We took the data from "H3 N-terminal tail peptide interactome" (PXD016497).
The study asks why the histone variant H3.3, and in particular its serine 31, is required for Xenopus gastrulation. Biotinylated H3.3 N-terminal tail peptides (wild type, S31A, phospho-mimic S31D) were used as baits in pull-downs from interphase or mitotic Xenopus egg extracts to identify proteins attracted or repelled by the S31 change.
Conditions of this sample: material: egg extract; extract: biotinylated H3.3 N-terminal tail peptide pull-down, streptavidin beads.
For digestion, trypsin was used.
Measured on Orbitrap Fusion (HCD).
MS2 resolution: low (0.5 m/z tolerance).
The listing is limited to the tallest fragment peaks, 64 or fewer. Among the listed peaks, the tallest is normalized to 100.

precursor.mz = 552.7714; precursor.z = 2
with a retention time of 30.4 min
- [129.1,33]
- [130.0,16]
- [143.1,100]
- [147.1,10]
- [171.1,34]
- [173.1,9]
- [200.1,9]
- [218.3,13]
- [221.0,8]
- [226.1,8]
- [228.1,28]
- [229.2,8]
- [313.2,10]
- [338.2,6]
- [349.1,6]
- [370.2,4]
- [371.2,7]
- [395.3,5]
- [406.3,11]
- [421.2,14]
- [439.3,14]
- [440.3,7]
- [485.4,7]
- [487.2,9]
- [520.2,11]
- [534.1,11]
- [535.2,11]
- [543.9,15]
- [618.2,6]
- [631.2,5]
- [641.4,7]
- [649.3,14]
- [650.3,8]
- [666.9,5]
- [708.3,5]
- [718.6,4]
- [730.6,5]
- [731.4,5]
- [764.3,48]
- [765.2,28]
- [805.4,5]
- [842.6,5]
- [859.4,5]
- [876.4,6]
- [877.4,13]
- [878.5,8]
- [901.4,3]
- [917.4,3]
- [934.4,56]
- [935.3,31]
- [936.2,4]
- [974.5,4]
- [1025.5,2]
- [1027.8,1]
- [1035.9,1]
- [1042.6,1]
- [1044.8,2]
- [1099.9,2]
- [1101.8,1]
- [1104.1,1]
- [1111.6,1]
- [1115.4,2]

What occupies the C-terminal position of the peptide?
Lysine, written K.

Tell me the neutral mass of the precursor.
With 1.00728 as the proton mass, (m/z − 1.00728) × 2 = 1103.528 Da.

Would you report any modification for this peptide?
No, none.

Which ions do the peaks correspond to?
- y1 +K, 147.1
- y2 +A, 218.3
- y3 +M, 349.1
- y4 +G, 406.3
- y5 +N, 520.2
- y6 +E, 649.3
- y7 +D, 764.3
- y8 +L, 877.4
- y8 2+, 439.3
- y9 +G, 934.4
- b2 +GL, 171.1
- b3 +G, 228.1
- y1-H2O, 129.1
- y6-H2O, 631.2
- y9-NH3, 917.4
- a2, 143.1
- a4, 313.2
- a3 or y2-H2O, 200.1
- precursor-H2O 2+, 543.9
- y6 M+1, 650.3
- y7 M+1, 765.2
- y8 M+1, 878.5
- y9 M+1, 935.3

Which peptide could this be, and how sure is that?
- GLGLDENGMAK | 99%